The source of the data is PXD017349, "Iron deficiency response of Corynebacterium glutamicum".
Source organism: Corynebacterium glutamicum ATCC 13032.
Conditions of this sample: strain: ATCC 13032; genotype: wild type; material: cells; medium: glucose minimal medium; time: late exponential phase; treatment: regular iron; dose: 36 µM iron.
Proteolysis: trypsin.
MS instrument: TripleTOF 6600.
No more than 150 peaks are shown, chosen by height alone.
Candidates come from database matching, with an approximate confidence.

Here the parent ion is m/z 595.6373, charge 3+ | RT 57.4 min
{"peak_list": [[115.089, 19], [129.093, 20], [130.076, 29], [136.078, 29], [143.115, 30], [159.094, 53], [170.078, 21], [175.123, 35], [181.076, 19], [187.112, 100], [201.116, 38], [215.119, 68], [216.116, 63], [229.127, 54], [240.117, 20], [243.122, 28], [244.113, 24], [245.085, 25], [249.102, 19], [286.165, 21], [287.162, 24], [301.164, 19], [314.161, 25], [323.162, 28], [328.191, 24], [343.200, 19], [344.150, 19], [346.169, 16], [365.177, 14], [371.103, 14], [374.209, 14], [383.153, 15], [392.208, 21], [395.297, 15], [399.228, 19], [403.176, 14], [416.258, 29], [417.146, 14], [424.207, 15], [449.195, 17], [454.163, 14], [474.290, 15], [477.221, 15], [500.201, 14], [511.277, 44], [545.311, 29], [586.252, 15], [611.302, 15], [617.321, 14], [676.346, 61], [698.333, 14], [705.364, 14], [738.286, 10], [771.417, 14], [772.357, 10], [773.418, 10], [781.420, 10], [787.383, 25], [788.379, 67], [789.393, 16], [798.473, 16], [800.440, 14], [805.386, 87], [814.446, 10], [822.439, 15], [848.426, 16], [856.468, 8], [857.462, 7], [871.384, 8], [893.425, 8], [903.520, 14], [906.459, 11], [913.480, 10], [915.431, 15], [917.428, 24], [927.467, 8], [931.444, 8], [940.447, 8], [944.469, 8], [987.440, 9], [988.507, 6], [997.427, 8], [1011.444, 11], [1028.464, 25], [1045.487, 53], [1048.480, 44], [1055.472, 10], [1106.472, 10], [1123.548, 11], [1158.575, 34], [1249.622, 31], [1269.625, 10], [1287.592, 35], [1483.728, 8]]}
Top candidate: LGIDVEIQEYNQHAR [secure, 99%]
Mods: none; Elemental formula: C77H121N23O26; Precursor mass error: +2.7 ppm; Bond coverage: 7 of 14; Source protein: 2-isopropylmalate synthase (leuA, P42455); Protein positions: 544-558; Observed mass: 1783.890 Da
Identified fragments:
m/z 136.08: imm. Y
m/z 175.12: y1
m/z 229.13: y2-NH3
m/z 399.23: b4
m/z 511.28: y4
m/z 788.38: y6
m/z 917.43: y7
m/z 1028.46: y8-NH3
m/z 1045.49: y8
m/z 1158.58: y9